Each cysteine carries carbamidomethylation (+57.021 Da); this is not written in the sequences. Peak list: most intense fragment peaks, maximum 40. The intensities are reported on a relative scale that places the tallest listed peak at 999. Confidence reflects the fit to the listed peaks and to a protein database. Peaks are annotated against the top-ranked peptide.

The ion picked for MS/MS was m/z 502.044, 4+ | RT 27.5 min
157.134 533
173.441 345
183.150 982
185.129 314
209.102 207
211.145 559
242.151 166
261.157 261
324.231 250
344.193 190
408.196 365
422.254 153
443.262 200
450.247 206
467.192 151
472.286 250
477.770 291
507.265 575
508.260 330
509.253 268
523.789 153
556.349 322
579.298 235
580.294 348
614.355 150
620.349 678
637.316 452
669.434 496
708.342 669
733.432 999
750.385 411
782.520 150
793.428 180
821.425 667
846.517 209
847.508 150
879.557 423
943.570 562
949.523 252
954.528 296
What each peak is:
m/z 157.134: a2+
m/z 185.129: b2+
m/z 242.151: b3+
m/z 261.157: y2+
m/z 324.231: PII internal
m/z 344.193: y3-CH4SO+
m/z 408.196: y3+
m/z 443.262: y4-CH4SO+
m/z 467.192: AHEE internal
m/z 472.286: y8++
m/z 507.265: y4+
m/z 556.349: y5-CH4SO+
m/z 620.349: y5+
m/z 669.434: y6-CH4SO+
m/z 733.432: y6+
m/z 782.520: y7-CH4SO+
m/z 793.428: a8+
m/z 821.425: b8+
m/z 846.517: y7+
m/z 943.570: y8+
Top candidate: IAGIAHEELKPIIIVM[Oxidation]NK, probability 99%
Modified residues: oxidation on M16 | Molecular formula: C91H157N23O25S | Theoretical neutral mass: 2004.1442 Da | Cleavages seen: 10 of 17 | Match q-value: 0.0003 | Protein: GTPase Der (der, D5RC56) | Residues: 279-296 | Taxon: Fusobacterium nucleatum

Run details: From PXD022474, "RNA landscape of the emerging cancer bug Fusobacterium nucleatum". The sample comes from Fusobacterium nucleatum subsp. nucleatum ATCC 23726. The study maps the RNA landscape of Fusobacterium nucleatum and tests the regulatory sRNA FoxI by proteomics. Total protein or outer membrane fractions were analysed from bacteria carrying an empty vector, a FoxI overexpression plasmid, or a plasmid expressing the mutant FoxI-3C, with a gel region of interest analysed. Experimental condition: strain: ATCC 23726. Proteolysis: trypsin. Instrument used: Orbitrap Fusion. Fragmentation used: HCD.